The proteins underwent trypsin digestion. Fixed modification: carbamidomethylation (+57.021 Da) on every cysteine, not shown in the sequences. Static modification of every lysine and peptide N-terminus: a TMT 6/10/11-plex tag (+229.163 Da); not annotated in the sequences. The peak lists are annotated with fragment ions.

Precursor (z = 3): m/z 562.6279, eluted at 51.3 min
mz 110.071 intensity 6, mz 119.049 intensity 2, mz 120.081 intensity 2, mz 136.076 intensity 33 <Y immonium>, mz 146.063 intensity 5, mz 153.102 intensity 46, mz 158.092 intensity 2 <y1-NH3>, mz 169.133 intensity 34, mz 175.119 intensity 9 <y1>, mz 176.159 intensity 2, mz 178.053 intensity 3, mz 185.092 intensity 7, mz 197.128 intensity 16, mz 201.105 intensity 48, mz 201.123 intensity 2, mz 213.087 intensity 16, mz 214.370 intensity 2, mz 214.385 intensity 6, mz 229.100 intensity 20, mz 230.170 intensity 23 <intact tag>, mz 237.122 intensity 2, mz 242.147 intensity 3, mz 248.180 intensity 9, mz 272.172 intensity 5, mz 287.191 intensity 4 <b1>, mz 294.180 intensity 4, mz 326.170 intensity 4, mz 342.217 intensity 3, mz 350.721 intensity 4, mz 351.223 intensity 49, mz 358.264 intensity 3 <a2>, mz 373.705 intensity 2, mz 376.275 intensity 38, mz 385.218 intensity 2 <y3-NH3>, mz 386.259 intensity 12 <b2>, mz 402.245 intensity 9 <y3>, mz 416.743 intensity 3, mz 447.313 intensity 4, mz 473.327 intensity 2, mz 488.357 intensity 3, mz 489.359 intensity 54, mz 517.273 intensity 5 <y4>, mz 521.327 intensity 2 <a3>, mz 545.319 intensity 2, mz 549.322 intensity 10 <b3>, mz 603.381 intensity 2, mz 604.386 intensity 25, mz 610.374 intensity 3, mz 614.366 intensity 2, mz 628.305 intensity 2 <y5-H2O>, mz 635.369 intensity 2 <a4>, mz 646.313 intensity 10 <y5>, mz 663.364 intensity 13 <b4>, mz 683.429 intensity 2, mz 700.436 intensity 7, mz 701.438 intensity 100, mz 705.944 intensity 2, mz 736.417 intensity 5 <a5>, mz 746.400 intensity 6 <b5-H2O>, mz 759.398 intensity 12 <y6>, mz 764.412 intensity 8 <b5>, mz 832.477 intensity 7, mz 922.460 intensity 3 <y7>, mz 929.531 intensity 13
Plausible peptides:
1. GVYNTYIEDNLR (99%)
Modified residues: only the fixed ones | Explained intensity: 23%